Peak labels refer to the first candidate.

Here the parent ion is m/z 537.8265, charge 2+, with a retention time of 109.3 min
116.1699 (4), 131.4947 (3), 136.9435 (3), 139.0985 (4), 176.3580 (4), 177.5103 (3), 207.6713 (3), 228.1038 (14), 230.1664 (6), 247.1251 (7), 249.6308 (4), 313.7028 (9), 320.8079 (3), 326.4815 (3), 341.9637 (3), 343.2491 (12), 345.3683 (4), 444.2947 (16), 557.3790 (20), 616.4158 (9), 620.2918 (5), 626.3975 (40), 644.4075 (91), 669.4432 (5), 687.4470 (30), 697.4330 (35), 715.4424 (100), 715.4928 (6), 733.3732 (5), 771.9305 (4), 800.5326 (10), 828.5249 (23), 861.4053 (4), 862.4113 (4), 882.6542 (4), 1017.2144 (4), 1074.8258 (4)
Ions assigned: 715.4424 = b5+; 644.4075 = b4+; 626.3975 = b4-H2O+; 697.4330 = b5-H2O+; 687.4470 = a5+; 828.5249 = b6+; 557.3790 = b3+; 444.2947 = b2+; 343.2491 = b1+; 800.5326 = a6+; 616.4158 = a4+; 247.1251 = y2+; 230.1664 = intact tag
Putative peptide: [TMT6plex]-LTLSALLD
How sure: leaning, 80%
Could also be: [TMT6plex]-LTLSALID [doubtful, 20%]
The I/L forms fit the peaks equally well.

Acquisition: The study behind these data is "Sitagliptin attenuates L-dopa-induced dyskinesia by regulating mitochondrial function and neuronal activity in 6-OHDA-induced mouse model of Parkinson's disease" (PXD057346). The biological source of the sample is Mus musculus. Recorded for this sample: run type: fraction series; material: striatum; mixed conditions: vehicle + L-dopa and sitagliptin + L-dopa; fraction: fraction 09. Digestion protease: trypsin. Precursors were fragmented using HCD; instrument: Orbitrap Exploris 240.